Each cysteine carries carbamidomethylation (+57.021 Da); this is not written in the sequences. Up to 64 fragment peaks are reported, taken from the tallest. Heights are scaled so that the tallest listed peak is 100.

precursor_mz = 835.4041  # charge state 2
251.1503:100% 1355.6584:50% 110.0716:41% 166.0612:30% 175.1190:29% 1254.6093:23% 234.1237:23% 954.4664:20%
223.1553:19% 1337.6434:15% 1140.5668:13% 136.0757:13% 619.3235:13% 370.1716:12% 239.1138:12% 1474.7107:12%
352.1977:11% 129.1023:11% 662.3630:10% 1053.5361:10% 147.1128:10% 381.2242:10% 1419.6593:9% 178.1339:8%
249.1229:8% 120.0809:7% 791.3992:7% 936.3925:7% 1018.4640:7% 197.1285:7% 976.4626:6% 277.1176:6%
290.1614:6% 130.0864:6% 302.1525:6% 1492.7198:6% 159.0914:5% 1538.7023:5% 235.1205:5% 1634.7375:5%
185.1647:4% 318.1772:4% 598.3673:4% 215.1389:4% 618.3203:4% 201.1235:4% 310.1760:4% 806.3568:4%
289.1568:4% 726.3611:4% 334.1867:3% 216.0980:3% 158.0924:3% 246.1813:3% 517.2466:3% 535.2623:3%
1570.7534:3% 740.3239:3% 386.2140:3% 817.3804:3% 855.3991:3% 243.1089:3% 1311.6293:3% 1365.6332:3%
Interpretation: LHTNSVYEYLQM(+15.99)R (0.99)
Theoretical neutral mass: 1668.7930 Da | Share of listed intensity explained: 57% | Backbone bonds with an ion: 6 of 12 | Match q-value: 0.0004
Explained peaks: {"immonium H": 110.0716, "immonium Y": 136.0757, "y1-NH3": 158.0924, "y1": 175.1190, "a2": 223.1553, "b2": 251.1503, "b3-H2O": 334.1867, "b3": 352.1977, "y3-CH4SO": 386.2140, "b5-H2O": 535.2623, "y5-CH4SO": 662.3630, "y5": 726.3611, "y6-CH4SO": 791.3992, "y6": 855.3991, "y7-CH4SO": 954.4664, "y7": 1018.4640, "y8-CH4SO": 1053.5361, "y9-CH4SO": 1140.5668, "y10-CH4SO": 1254.6093, "y11-CH4SO": 1355.6584, "y11": 1419.6593, "y12-CH4SO": 1492.7198, "y12-H2O": 1538.7023}

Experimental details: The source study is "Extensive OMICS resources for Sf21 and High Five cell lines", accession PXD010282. The study covers Spodoptera frugiperda and Trichoplusia ni. Recorded for this sample: strain: Sf21; material: cells; extract: tryptic peptides, high pH reversed-phase prefractionated; method: MaxQuant Andromeda peak list, HCD FTMS. Digestion protease: trypsin. Note that fragments of known charge are reported as if singly charged.